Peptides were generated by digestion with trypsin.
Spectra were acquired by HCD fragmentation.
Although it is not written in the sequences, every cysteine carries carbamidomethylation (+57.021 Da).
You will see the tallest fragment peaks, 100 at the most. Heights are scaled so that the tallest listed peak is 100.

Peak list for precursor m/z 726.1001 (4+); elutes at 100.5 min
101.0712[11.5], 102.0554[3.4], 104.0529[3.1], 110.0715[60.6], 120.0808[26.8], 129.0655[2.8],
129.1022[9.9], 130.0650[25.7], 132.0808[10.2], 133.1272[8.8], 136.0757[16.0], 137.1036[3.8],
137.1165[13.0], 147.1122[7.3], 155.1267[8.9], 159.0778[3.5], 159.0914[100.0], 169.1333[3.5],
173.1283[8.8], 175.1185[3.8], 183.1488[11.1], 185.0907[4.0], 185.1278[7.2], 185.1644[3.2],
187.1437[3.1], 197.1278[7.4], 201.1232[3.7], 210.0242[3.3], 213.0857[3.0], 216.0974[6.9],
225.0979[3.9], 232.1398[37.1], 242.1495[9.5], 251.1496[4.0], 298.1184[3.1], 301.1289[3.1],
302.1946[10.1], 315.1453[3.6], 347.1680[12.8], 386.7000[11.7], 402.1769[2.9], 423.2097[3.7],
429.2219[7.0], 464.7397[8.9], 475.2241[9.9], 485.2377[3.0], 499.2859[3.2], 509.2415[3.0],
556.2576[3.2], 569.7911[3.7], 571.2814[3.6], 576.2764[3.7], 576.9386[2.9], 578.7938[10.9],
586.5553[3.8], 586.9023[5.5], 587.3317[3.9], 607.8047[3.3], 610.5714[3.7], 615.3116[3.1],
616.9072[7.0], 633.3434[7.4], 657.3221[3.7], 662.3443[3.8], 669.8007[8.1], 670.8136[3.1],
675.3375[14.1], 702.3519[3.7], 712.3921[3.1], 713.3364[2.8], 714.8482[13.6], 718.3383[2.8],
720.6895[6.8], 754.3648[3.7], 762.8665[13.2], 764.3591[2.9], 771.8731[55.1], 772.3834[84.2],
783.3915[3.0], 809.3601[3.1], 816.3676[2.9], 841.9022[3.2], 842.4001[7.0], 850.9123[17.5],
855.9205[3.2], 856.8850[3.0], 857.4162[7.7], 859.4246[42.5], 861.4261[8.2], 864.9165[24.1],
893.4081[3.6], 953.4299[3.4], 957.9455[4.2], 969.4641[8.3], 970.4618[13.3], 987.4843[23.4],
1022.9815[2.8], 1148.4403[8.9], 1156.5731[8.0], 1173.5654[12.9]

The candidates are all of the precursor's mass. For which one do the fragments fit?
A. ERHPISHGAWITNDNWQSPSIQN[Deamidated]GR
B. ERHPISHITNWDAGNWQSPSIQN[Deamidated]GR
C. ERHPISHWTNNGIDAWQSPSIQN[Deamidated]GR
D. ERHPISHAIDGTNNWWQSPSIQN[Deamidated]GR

Option D: ERHPISHAIDGTNNWWQSPSIQN[Deamidated]GR. The number of matched b and y ions is 18 for A, 17 for B, 18 for C and 22 for D.

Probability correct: 99%
Peak annotations:
m/z 159.0914: immonium W
m/z 772.3834: y7
m/z 110.0715: immonium H
m/z 771.8731: b14 2+
m/z 859.4246: y8
m/z 232.1398: y2
m/z 864.9165: b15 2+
m/z 987.4843: y9
m/z 675.3375: y6
m/z 714.8482: b13 2+
m/z 970.4618: y9-NH3
m/z 762.8665: b14-H2O 2+
m/z 1173.5654: y10
m/z 347.1680: y3
m/z 386.7000: y7 2+
m/z 101.0712: immonium Q
m/z 578.7938: b10 2+
m/z 475.2241: y4
m/z 242.1495: int(IQ)
m/z 464.7397: b8 2+
m/z 173.1283: int(IS-CO)
m/z 969.4641: y9-H2O
m/z 1156.5731: b10
m/z 633.3434: b5
m/z 185.1278: int(AI)
m/z 429.2219: b7 2+
m/z 842.4001: y8-NH3
m/z 216.0974: int(TN)
m/z 957.9455: b16 2+
m/z 185.0907: int(SP)
m/z 225.0979: int(SH)
m/z 175.1185: y1
m/z 657.3221: y6-H2O
m/z 423.2097: b3
m/z 201.1232: int(IS)
m/z 569.7911: b10-H2O 2+
m/z 315.1453: int(WQ)
m/z 571.2814: y5-NH3
m/z 159.0778: int(GT)
m/z 102.0554: a1
m/z 301.1289: int(NW)
m/z 485.2377: y9-H2O 2+
m/z 576.9386: b15 3+
m/z 402.1769: int(WQS)
m/z 1022.9815: y18 2+